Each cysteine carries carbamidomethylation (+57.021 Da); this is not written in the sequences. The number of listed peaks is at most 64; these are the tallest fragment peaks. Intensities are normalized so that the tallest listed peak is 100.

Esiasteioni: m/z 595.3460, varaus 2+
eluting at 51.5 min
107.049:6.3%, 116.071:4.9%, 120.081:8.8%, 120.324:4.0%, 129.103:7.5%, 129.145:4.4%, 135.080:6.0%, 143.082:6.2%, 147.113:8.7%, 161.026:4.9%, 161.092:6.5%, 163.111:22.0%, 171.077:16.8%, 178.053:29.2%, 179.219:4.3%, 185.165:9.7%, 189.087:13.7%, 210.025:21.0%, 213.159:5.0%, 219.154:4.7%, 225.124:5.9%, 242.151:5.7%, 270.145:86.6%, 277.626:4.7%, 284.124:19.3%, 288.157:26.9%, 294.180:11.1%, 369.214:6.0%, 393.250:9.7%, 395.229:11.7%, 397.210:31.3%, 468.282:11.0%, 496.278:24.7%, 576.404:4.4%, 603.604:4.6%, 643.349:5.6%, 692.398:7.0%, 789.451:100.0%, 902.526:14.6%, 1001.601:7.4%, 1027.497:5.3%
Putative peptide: STVIPGELVFK
Confidence: almost certain
Theoretical neutral mass: 1188.6754 Da; Error: +1.7 ppm; Explained intensity: 72%; Bond coverage: 7 of 10; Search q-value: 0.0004; Neutral mass: 1188.677 Da; Order not shown by the fragments: S1-T2, G6-L8
Identified fragments: imm F (120.081) | y(1)-H2O (129.103) | y(1) (147.113) | a(2) (161.092) | b(2)-H2O (171.077) | internal-VI-CO (185.165) | b(2) (189.087) | internal-VI (213.159) | b(3)-H2O (270.145) | internal-PGE (284.124) | b(3) (288.157) | y(2) (294.180) | y(3) (393.250) | y(7)²⁺ (395.229) | internal-IPGE (397.210) | internal-PGELV (496.278) | internal-PGELVF (643.349) | y(6) (692.398) | y(7) (789.451) | y(8) (902.526) | y(9) (1001.601)

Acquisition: Protease: trypsin. The fragmentation method was HCD, and the measurements were made on Q Exactive.